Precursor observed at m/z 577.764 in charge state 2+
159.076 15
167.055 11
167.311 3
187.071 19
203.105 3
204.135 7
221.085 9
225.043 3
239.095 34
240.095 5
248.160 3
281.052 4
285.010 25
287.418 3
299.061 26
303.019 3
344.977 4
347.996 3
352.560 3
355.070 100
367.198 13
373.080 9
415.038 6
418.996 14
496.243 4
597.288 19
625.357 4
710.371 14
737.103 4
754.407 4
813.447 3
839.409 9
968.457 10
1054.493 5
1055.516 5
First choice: GEEEITEYGK [0.99]
Formula: C49H75N11O21
Protein match: Putative gluconeogenesis factor (aq_778, O66974)
Location: 147-156
Measured neutral mass: 1153.513 Da
Order not shown by the fragments: G1-E2, G9-K10
Peak labels: y5 597.288; b2 187.071; a2 159.076; y6 710.371; y3 367.198; y8 968.457; y7 839.409; y2 204.135; y4 496.243

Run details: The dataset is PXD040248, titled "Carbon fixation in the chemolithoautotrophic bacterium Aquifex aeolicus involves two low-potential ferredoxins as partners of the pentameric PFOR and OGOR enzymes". The material is from Aquifex aeolicus. Conditions of this sample: strain: VF5; material: cells; medium: SME mineral medium with H2/CO2 and thiosulfate; time: late exponential phase; extract: soluble fraction. Digestion: trypsin. Instrument: Q Exactive; fragmentation: HCD.